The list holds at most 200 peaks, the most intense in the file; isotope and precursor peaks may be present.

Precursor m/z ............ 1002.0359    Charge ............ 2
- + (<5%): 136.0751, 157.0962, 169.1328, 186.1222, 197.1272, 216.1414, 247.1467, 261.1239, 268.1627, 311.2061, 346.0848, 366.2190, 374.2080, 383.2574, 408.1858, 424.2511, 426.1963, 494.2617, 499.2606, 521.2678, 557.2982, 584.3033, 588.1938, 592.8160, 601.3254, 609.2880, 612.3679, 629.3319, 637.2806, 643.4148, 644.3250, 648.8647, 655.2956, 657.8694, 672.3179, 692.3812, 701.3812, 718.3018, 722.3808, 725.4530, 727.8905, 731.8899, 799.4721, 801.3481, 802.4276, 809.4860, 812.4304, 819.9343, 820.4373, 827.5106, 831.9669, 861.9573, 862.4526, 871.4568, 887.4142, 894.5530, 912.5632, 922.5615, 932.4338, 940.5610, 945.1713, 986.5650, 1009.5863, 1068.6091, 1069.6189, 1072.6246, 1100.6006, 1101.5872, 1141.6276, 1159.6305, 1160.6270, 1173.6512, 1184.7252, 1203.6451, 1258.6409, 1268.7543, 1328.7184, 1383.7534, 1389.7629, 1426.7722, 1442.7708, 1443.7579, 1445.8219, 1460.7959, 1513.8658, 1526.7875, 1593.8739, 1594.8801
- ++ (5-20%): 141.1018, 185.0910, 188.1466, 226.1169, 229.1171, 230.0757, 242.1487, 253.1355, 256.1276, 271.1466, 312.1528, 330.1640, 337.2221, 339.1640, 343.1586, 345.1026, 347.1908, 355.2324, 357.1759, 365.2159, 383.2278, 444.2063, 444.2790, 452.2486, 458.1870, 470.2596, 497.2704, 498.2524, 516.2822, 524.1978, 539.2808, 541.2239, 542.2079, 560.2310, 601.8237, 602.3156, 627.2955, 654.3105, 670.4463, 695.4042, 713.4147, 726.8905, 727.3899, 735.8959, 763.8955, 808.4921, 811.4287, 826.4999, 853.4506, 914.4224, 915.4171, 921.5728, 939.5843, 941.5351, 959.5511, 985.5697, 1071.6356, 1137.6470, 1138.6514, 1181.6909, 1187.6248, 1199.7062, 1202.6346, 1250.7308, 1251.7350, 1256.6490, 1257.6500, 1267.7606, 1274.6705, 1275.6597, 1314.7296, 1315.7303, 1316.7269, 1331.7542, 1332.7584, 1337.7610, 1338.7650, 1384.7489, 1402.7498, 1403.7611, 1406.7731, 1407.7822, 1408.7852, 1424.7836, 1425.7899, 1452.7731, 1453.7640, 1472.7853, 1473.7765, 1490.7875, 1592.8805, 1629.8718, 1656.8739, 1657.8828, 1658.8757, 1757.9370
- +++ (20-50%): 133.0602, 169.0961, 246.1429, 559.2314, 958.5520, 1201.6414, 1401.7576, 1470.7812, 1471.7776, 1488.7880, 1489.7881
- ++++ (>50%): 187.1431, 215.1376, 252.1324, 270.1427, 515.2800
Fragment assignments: y1 (133.0602) | y2 (246.1429) | y3 (347.1908) | y9 (958.5520) | y10 (1071.6356) | y11 (1184.7252) | y12 (1331.7542) | b2 (215.1376) | b3 (330.1640) | b4 (444.2063) | b5 (559.2314) | b6 (672.3179) | b8 (932.4338) | b15 (1656.8739) | b16 (1757.9370) | y2-NH3 (229.1171) | y12-CH4SO (1267.7606) | y12-NH3 (1314.7296) | y12-NH3++ (657.8694) | b2-H2O (197.1272) | b3-H2O (312.1528) | b4-H2O (426.1963) | b5-H2O (541.2239) | b5-NH3 (542.2079) | b6-H2O (654.3105) | b6-NH3 (655.2956) | b8-H2O (914.4224) | b15-CH4SO (1592.8805) | b15-H2O++ (819.9343) | b15-NH3++ (820.4373) | a2 (187.1431) | a6 (644.3250) | int LDN (343.1586) | int DND (345.1026) | int IM[+15.9949]L (374.2080) | int LDND (458.1870) | a2 isotope (188.1466) | b2 isotope (216.1414) | y2 isotope (247.1467) | b5 isotope (560.2310) | y9 isotope (959.5511) | y12-CH4SO isotope (1268.7543) | y12-NH3 isotope (1315.7303) | y12-NH3 2nd isotope (1316.7269) | y12 isotope (1332.7584) | b15-CH4SO isotope (1593.8739) | b15-CH4SO 2nd isotope (1594.8801) | b15 isotope (1657.8828) | b15 2nd isotope (1658.8757)
Candidate: TLDNDIM[+15.9949]LIKLSSPVTLN (99%)
Modified residues: oxidation on M7 | Chemical formula: C87H151N21O30S | Calculated mass: 2002.0656 Da | Matched intensity: 32% | Bonds covered: 11 of 17 | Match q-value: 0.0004

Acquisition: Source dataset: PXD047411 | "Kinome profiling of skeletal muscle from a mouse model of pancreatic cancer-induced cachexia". The sample is from Mus musculus. Experimental condition: strain: C57BL/6J; material: quadriceps muscle; extract: multiplexed kinase inhibitor bead enrichment. For digestion, trypsin was used. The peptide ions were fragmented by HCD; the mass spectrometer was Q Exactive HF.